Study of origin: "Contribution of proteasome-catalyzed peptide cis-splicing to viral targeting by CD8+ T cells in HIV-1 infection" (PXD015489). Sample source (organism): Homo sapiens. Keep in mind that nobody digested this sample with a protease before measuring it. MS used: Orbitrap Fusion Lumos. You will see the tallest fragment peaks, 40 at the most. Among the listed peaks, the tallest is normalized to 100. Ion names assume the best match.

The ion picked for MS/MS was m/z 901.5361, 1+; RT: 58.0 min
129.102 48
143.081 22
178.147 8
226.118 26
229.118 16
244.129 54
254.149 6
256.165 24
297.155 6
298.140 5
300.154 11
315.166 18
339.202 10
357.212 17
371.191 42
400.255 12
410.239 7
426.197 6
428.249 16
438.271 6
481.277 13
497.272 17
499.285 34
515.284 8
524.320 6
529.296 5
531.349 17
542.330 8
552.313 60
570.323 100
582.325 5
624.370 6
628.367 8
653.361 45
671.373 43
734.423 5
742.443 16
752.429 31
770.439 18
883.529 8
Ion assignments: b2 at 143.08, internal LD at 229.12, internal DK at 244.13, b3 at 256.17, internal ALD at 300.15, internal DKA at 315.17, internal LDK at 357.21, b4 at 371.19, internal KATV at 400.26, internal ALDK at 428.25, b5-H2O at 481.28, b5 at 499.29, y5 at 531.35, a6 at 542.33, b6-H2O at 552.31, b6 at 570.32, y6-H2O at 628.37, b7-H2O at 653.36, b7 at 671.37, a8 at 742.44, b8-H2O at 752.43, b8 at 770.44, parent-H2O at 883.53
Possible identities:
1. AALDKATVL | confident
PTMs: none
Formula: C40H72N10O13
Theoretical neutral mass: 900.5280 Da
Precursor mass error: +0.9 ppm
Explained intensity: 78%
Organism: Homo sapiens